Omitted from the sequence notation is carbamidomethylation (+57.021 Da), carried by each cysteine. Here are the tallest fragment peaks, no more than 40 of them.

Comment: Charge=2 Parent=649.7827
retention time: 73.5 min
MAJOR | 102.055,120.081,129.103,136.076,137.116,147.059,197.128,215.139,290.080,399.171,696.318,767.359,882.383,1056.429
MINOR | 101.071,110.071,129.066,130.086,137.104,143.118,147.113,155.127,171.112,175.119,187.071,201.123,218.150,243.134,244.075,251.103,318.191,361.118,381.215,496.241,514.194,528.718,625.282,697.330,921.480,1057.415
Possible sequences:
1. (+43.01)-EIMDAAEDYAK [0.99]
Chemical formula: C54H83N13O22S
Cleavages seen: 8 of 10
Measured neutral mass: 1297.551 Da
Order not shown by the fragments: E1-M3
Fragment ions: immonium E at 102.06, y1-H2O at 129.10, y1-NH3 at 130.09, immonium Y at 136.08, y1 at 147.11, int(DA) at 187.07, y2-NH3 at 201.12, y2 at 218.15, y3 at 381.22, b3-H2O at 399.17, y4 at 496.24, b4-H2O at 514.19, y5 at 625.28, y6 at 696.32, y7 at 767.36, y8 at 882.38

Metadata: Source organism: Homo sapiens. The proteins underwent trypsin digestion. For these spectra the fragmentation method was HCD.